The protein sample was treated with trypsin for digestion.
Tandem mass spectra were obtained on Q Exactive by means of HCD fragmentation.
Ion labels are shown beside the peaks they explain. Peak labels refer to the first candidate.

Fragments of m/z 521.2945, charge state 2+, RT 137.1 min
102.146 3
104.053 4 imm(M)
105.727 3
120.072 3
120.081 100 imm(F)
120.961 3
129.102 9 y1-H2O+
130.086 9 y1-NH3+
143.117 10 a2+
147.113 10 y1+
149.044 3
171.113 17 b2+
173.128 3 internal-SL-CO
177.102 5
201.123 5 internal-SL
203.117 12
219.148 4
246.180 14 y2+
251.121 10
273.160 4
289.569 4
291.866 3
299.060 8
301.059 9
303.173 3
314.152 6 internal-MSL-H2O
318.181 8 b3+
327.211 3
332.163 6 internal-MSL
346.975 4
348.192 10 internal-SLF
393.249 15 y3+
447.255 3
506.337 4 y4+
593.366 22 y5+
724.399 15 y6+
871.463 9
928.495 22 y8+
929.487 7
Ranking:
  LGFMSLFVK (prob. 0.99)
PTMs: none; Elemental formula: C51H80N10O11S; Calculated monoisotopic mass: 1040.5729 Da; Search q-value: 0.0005; Neutral mass: 1040.574 Da; Order taken from the database: none